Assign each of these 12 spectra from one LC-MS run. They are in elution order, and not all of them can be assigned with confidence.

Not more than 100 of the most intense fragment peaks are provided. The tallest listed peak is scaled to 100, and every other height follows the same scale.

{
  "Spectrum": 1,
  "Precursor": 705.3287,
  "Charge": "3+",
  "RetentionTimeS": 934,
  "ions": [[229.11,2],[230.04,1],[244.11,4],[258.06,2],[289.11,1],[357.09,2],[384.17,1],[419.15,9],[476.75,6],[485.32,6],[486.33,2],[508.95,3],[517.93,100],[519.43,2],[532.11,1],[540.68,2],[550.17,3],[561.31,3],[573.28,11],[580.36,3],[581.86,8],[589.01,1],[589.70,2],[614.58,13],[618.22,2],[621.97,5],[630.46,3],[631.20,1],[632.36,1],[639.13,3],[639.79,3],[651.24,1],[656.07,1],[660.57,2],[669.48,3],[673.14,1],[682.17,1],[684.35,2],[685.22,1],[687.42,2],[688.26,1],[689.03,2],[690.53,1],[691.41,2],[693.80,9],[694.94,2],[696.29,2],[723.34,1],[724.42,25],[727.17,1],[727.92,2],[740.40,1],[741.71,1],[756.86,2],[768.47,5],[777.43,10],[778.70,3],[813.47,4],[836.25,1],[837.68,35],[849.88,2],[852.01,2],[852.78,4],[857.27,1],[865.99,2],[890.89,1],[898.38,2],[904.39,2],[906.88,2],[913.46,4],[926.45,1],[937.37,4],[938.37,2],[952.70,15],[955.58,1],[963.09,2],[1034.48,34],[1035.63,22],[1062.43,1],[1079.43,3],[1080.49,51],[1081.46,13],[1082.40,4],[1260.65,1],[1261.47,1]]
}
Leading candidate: no peptide assigned

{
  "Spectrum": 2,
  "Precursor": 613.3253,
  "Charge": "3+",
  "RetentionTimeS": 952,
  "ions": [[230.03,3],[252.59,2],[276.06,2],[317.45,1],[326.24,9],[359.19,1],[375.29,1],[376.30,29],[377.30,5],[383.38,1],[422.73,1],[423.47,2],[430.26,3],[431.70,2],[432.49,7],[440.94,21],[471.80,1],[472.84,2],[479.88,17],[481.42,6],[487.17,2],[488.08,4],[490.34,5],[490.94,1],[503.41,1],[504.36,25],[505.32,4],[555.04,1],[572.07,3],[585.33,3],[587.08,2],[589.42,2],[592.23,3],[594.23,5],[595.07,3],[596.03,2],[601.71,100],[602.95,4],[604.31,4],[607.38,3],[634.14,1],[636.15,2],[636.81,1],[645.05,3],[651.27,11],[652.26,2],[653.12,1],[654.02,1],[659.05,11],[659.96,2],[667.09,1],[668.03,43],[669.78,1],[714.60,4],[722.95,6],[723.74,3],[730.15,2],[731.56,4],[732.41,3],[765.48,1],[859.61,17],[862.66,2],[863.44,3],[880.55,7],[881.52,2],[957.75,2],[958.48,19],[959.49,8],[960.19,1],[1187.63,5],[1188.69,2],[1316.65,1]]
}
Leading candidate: [TMT6plex]-ELEEEVN[Deamidated]NFQK[TMT6plex] (prob. 90%); or [TMT6plex]-ELEEEVNN[Deamidated]FQK[TMT6plex] (prob. 10%)
The peaks do not settle the modification site.
Peaks accounted for under the best match: {"b9++": 668.03, "y1": 376.30, "y2": 504.36, "y5++": 440.94, "b6": 958.48, "b5": 859.61, "b6++": 479.88, "b9-H2O++": 659.05, "y3": 651.27, "y3++": 326.24, "b6 isotope": 959.49, "y5": 880.55, "b10-H2O++": 722.95, "y1 isotope": 377.30, "y6++": 490.34, "b8++": 594.23, "b8": 1187.63, "y10-H2O++": 731.56, "y2 isotope": 505.32, "parent-H2O+++": 607.38, "b8-H2O++": 585.33, "b5++": 430.26, "y5-NH3": 863.44, "b8 isotope": 1188.69, "y5 isotope": 881.52, "y3 isotope": 652.26}

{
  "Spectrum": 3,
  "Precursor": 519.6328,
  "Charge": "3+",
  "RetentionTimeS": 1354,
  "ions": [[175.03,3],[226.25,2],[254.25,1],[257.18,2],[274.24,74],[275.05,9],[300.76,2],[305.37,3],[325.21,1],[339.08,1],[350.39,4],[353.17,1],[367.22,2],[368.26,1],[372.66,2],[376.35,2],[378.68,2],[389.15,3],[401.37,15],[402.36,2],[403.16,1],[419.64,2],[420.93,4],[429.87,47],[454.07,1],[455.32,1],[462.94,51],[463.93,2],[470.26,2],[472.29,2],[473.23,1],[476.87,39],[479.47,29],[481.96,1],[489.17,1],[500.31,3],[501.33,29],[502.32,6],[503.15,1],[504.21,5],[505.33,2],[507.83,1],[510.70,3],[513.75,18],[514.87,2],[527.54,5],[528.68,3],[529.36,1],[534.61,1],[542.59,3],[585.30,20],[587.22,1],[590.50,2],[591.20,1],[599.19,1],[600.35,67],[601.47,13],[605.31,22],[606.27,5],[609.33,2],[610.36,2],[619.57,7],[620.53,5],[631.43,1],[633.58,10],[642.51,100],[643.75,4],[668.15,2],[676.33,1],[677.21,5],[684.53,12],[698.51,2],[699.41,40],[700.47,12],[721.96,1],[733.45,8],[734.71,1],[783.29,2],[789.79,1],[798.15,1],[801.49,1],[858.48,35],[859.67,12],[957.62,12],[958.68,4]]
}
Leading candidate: [TMT6plex]-TAVVVGT[Dehydrated]ITDDVR (prob. 85%)
Peaks accounted for: {"b11++": 642.51, "y2": 274.24, "b4": 600.35, "y8++": 429.87, "b5": 699.41, "b8++": 476.87, "y8": 858.48, "y9++": 479.47, "b3": 501.33, "y5": 605.31, "b10++": 585.30, "parent-H2O+++": 513.75, "y7++": 401.37, "b4 isotope": 601.47, "b5 isotope": 700.47, "y8 isotope": 859.67, "y9": 957.62, "b11-H2O++": 633.58, "b3 isotope": 502.32, "b9++": 527.54, "y5 isotope": 606.27, "y4": 504.21, "y9 isotope": 958.68, "y1": 175.03, "y3": 389.15, "y9-H2O++": 470.26, "y4 isotope": 505.33, "y2-NH3": 257.18}

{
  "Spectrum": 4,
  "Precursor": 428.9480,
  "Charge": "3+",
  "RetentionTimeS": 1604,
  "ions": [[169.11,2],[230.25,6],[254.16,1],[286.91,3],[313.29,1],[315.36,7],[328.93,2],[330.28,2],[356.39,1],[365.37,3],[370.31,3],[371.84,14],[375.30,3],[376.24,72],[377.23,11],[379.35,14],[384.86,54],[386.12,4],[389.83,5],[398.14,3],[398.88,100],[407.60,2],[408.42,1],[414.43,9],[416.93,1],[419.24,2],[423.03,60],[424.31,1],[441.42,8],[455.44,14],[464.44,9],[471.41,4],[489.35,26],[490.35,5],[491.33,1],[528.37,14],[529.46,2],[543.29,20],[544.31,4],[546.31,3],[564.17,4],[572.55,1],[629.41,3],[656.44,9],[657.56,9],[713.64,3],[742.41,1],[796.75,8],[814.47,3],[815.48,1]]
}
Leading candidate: [TMT6plex]-ALELT[Dehydrated]GLK[TMT6plex] (prob. 85%)
Peaks accounted for: {"b6++": 398.88, "y1": 376.24, "parent-H2O+++": 423.03, "y2": 489.35, "b3": 543.29, "b7++": 455.44, "y3-H2O": 528.37, "y5++": 371.84, "y1 isotope": 377.23, "b4": 656.44, "b2": 414.43, "y4++": 315.36, "b6-H2O++": 389.83, "y2 isotope": 490.35, "b3 isotope": 544.31, "y2-H2O": 471.41, "y4": 629.41, "b5++": 370.31, "y3": 546.31, "y3-H2O isotope": 529.46}

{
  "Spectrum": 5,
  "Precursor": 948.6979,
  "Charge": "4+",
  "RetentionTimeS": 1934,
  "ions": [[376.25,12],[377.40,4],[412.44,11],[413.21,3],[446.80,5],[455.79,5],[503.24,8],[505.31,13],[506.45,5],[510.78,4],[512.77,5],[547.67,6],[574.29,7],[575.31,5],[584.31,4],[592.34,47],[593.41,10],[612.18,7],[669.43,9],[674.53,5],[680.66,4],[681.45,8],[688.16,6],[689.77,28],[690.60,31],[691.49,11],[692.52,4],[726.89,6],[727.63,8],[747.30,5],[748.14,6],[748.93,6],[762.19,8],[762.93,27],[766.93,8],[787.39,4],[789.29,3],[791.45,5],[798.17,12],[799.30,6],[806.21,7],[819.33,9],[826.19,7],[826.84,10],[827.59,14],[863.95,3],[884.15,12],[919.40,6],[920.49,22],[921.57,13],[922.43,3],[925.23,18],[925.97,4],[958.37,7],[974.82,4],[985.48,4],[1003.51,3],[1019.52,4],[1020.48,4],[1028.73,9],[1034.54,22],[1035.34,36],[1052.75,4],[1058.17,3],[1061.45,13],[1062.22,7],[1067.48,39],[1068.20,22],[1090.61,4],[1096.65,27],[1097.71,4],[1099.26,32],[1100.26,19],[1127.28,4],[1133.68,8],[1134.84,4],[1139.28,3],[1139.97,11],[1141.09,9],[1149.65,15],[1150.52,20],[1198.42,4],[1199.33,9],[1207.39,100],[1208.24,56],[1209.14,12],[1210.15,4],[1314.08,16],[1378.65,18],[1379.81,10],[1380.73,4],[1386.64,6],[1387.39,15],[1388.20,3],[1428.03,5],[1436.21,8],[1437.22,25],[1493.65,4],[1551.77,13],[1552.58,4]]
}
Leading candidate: [TMT6plex]-ASAGHAVSIAQDDAGADDWETDPDFVNDVSEK[TMT6plex] with an M+1 precursor (prob. 70%); or [TMT6plex]-ASAGHAVSIAQDDAGADDWETDPDFVN[Deamidated]DVSEK[TMT6plex] (prob. 15%)
The extra dalton could be deamidation or an isotope peak.
Peaks accounted for under the best match: {"b22++": 1207.39, "y3": 592.34, "b20++": 1099.26, "y10++": 689.77, "y6": 920.49, "b19++": 1034.54, "y10": 1378.65, "b21++ or y8-NH3": 1149.65, "y6 isotope": 921.57, "y2": 505.31, "y1": 376.25, "y12++": 798.17, "b17++": 884.15, "b7++": 412.44, "b16++": 826.84, "y3 isotope": 593.41, "y10 isotope": 1379.81, "b12++": 669.43, "b26++": 1436.21, "y3-H2O": 574.29, "b25++": 1386.64, "y2 isotope": 506.45, "y1 isotope": 377.40, "y11": 1493.65, "y7": 1019.52}

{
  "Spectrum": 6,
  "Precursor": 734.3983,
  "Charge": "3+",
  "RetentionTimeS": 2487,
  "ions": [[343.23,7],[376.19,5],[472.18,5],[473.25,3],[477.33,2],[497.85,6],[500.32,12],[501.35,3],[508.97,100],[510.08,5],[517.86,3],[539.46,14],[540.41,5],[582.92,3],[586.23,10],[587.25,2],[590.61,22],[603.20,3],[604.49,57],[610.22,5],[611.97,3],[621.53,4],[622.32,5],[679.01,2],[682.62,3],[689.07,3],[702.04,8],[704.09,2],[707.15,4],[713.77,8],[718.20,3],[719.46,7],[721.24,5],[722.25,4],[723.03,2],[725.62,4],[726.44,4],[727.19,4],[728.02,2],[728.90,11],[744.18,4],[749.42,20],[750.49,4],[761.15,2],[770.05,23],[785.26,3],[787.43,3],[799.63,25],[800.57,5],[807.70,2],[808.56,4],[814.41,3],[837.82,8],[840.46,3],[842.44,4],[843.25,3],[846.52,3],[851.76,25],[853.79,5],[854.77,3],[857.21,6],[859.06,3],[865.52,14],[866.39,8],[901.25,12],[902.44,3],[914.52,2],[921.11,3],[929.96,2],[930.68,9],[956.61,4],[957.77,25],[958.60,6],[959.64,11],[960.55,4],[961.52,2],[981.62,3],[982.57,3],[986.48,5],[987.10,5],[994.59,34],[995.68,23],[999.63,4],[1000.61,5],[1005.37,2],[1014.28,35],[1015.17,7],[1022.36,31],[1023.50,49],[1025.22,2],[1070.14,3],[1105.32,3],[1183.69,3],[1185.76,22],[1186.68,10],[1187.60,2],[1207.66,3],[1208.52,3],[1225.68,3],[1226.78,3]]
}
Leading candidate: [TMT6plex]-LENYPIPEPGPNEVLLR plus a sodium ion in place of a proton (+21.982 Da), site not determined (prob. 90%)
Peaks accounted for: {"b8++": 604.49, "b16++": 1014.28, "y9": 994.59, "y14-H2O++": 799.63, "b13++": 851.76, "b15++": 957.77, "y9 isotope": 995.68, "b4": 749.42, "y15++": 865.52, "y4": 500.32, "b14++": 901.25, "b6": 959.64, "b3": 586.23, "b1": 343.23, "b6 isotope": 960.55, "b4 isotope": 750.49, "y4 isotope": 501.35, "b8": 1207.66, "y7": 840.46, "b5": 846.52, "b3 isotope": 587.25}

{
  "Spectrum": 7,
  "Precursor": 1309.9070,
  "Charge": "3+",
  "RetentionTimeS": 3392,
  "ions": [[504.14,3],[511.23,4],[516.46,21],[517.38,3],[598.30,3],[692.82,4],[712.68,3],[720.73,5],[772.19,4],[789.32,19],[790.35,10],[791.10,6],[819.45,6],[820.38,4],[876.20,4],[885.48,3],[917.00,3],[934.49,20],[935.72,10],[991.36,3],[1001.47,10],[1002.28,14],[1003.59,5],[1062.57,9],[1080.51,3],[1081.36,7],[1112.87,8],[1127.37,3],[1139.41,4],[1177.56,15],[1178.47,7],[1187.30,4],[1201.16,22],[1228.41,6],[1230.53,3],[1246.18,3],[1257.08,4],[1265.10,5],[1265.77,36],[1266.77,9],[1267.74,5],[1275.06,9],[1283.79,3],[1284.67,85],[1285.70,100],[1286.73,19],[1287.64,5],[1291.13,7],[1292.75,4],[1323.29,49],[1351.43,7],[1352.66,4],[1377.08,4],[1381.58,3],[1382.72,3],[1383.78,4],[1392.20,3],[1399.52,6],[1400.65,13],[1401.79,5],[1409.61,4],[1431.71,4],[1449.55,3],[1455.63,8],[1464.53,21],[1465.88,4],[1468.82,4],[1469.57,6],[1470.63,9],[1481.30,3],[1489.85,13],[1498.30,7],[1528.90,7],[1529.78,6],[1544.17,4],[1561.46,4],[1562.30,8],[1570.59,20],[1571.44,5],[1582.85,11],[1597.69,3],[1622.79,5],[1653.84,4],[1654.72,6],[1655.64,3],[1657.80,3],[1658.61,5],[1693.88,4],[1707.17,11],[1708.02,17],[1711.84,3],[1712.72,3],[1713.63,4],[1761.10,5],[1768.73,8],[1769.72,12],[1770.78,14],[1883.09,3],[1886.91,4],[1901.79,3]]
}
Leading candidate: [TMT6plex]-NGDGFVDQDEYIADMFSHEEN[Deamidated]GPEPDWVLSER (prob. 95%)
Peaks accounted for: {"y11": 1284.67, "b3": 516.46, "b24++": 1464.53, "b7": 934.49, "b26++": 1570.59, "y6": 789.32, "b9": 1177.56, "b29++": 1769.72, "y29++": 1707.17, "b12": 1582.85, "y6 isotope": 790.35, "y8": 1001.47, "b8": 1062.57, "b14": 1768.73, "b9 isotope": 1178.47, "b6": 819.45, "b20++": 1265.10, "b13": 1653.84, "b6 isotope": 820.38, "y14": 1657.80, "y18++": 1080.51, "b3 isotope": 517.38}

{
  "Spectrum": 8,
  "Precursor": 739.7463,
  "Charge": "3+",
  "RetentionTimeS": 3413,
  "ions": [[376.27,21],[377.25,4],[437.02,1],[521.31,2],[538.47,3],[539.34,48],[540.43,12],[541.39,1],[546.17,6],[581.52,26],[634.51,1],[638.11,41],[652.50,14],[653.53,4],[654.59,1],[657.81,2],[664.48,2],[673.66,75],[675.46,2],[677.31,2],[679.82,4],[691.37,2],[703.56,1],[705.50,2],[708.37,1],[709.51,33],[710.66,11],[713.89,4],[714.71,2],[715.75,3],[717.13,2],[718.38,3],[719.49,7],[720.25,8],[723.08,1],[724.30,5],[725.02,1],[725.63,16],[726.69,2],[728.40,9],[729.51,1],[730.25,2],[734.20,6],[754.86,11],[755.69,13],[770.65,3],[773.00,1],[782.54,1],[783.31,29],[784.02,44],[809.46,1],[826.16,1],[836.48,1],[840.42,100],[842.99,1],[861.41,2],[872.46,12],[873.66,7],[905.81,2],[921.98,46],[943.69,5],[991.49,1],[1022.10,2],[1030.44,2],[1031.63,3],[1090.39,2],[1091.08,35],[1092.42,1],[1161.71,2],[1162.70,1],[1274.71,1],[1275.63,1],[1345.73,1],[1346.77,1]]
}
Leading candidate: [TMT6plex]-LMN[Deamidated]ETTAVALAYGIYK[TMT6plex] (prob. 90%)
Peaks accounted for: {"b14++": 840.42, "b11++": 673.66, "y2": 539.34, "b10++": 638.11, "y4": 709.51, "b13++": 783.31, "b9++": 581.52, "y1": 376.27, "y3": 652.50, "y5 or y14++": 872.46, "y2 isotope": 540.43, "b12++": 754.86, "y4 isotope": 710.66, "y6": 943.69, "y1 isotope": 377.25, "y3 isotope": 653.53, "b4": 718.38, "b11-H2O++": 664.48, "y2-H2O": 521.31, "b9": 1161.71, "b9 isotope": 1162.70}

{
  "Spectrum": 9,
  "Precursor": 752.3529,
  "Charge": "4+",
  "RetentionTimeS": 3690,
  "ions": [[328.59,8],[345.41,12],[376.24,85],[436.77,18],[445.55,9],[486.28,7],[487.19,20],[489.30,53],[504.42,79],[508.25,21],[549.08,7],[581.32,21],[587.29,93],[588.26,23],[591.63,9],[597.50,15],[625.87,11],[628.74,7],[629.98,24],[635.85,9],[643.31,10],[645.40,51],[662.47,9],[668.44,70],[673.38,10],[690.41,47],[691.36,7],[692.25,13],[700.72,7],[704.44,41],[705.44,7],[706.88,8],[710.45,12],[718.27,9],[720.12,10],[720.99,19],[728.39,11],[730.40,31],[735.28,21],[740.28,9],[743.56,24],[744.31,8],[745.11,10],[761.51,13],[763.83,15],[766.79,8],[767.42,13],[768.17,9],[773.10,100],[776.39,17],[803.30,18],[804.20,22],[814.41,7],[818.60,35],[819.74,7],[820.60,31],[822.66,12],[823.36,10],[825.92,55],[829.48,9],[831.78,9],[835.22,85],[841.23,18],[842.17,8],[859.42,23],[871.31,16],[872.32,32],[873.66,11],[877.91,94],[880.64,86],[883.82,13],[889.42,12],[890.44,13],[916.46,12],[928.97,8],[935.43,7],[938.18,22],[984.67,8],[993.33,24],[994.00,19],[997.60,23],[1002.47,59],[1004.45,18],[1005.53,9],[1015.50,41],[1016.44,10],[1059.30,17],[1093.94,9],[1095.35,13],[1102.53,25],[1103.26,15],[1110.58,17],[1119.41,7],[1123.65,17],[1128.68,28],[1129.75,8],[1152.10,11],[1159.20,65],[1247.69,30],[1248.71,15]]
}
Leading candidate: [TMT6plex]-DYPVVSIEDPFDQDDWGAWQK[TMT6plex] + a calcium ion in place of two protons (+37.947 Da) (site open) (prob. 90%)
Peaks accounted for: {"y12++": 880.64, "y1": 376.24, "y2": 504.42, "b18++": 1159.20, "y3": 690.41, "b4": 704.44, "y5": 818.60, "b9": 1247.69, "b12++": 804.20, "y13++": 938.18, "b2": 508.25, "y15++": 1059.30, "b17++": 1123.65, "b9 isotope": 1248.71, "b6": 890.44, "y4": 761.51, "y17++": 1152.10, "y13-H2O++": 928.97, "b14-H2O++": 935.43, "y2-H2O": 486.28, "y5 isotope": 819.74, "y3 isotope": 691.36, "b4 isotope": 705.44}

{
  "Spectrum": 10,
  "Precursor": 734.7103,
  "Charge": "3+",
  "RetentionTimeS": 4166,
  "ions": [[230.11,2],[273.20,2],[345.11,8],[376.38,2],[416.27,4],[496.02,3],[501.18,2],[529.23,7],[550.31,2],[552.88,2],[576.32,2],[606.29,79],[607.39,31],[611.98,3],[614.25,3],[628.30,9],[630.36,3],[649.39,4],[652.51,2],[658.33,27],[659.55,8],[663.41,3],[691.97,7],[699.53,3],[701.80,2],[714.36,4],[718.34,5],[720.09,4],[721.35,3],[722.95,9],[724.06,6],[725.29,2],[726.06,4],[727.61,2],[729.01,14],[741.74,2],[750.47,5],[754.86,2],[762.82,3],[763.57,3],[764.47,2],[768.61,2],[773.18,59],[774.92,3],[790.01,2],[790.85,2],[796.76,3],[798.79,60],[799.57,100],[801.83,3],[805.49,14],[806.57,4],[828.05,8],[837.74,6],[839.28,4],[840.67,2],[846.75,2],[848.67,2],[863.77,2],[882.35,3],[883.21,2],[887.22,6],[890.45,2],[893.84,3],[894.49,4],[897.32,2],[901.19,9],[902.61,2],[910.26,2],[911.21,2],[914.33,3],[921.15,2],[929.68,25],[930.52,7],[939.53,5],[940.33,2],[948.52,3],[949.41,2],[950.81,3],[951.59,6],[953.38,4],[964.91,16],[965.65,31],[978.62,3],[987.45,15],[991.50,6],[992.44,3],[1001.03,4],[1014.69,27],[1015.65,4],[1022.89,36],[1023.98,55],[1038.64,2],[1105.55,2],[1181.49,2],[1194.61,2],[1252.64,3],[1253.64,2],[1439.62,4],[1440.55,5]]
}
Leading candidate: unidentified

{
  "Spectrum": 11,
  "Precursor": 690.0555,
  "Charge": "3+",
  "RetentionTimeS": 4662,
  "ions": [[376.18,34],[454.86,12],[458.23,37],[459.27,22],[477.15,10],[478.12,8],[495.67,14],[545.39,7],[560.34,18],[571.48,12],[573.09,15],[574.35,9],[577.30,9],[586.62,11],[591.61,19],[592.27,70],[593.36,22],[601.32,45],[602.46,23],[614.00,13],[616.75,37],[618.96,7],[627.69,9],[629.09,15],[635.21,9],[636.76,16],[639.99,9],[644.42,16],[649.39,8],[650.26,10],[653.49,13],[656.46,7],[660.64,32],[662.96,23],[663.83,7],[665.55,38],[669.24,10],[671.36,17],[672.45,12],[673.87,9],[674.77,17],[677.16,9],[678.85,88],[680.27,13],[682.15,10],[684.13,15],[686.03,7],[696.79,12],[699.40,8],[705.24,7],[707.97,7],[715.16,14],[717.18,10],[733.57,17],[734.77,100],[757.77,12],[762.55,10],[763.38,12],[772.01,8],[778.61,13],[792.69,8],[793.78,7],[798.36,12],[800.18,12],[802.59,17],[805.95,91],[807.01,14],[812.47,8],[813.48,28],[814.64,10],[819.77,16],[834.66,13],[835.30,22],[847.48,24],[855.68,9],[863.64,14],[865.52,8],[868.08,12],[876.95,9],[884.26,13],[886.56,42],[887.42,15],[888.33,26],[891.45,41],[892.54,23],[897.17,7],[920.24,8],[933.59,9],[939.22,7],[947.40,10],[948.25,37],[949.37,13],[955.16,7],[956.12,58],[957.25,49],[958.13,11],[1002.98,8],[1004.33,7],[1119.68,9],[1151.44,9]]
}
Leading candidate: [TMT6plex]-LDSVIEFSIPDSLLIR and a sodium ion in place of a proton (+21.982 Da), position not fixed by the fragments (prob. 90%)
Peaks accounted for: {"b11++": 734.77, "y14++": 805.95, "y10++": 592.27, "y5": 601.32, "b6": 886.56, "b14++": 891.45, "b2": 458.23, "y8": 948.25, "y5 isotope": 602.46, "y7": 835.30, "b4": 644.42, "b6 isotope": 887.42, "parent-H2O+++": 684.13, "y15++": 863.64, "b13++": 834.66, "y8 isotope": 949.37, "b15++": 947.40, "y13++": 762.55, "y11++": 656.46, "b3": 545.39}

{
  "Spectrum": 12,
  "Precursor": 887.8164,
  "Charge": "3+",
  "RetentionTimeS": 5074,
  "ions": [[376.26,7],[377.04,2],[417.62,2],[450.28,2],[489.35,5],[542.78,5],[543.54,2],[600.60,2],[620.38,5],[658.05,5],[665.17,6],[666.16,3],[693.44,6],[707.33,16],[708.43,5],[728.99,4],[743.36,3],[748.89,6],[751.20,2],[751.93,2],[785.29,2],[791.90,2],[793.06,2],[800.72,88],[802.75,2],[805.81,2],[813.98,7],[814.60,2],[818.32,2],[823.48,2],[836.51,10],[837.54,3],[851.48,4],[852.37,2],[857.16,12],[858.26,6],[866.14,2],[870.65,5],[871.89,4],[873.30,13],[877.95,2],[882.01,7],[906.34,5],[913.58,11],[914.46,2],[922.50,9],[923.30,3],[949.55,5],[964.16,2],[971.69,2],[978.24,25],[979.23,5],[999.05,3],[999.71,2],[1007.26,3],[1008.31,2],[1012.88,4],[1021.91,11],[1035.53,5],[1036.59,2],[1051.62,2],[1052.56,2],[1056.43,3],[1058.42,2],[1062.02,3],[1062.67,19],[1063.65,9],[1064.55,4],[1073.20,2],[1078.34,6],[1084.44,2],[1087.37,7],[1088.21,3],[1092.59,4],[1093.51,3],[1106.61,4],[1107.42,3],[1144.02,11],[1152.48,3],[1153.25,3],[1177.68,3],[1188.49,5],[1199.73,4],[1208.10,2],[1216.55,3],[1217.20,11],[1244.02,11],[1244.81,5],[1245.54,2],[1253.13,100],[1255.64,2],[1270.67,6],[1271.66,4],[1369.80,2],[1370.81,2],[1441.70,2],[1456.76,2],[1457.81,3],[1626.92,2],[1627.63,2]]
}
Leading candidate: [TMT6plex]-GYTNWAIGLSVADLIESMLK[TMT6plex] and a sodium ion in place of a proton (+21.982 Da), position not fixed by the fragments (prob. 90%)
Peaks accounted for: {"b13++": 800.72, "b16++": 978.24, "y7": 1062.67, "y4": 707.33, "b14++": 857.16, "b15++": 913.58, "b19++": 1144.02, "b17++": 1021.91, "y5": 836.51, "b6": 922.50, "y7 isotope": 1063.65, "y1": 376.26, "y13++": 813.98, "y9": 1270.67, "y3": 620.38, "b7": 1035.53, "y2": 489.35, "y4 isotope": 708.43, "y6": 949.55, "y14++": 870.65, "b5": 851.48, "y18++": 1106.61, "y8": 1199.73, "b8": 1092.59, "y9 isotope": 1271.66, "y11++": 728.99, "b8 isotope": 1093.51, "a9": 1177.68, "y16++": 999.05, "y5 isotope": 837.54, "b7 isotope": 1036.59, "y11": 1456.76, "b2": 450.28, "y13": 1626.92, "b5 isotope": 852.37}

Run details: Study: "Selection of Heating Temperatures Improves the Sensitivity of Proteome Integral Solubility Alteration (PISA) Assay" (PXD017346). Taxonomy: Homo sapiens. Lysates reduced (TCEP), alkylated (iodoacetamide), SP3 on-bead Lys-C/trypsin digestion, TMT labelling, pooling, high-pH reversed-phase fractionation into 24 fractions; LC-MS/MS with FAIMS on Orbitrap Fusion. Sample details: material: cell line lysate. Proteins were digested with trypsin. Note that the data were acquired on Orbitrap Fusion with CID fragmentation. Fragments were measured at unit resolution, so match them within 0.5 m/z.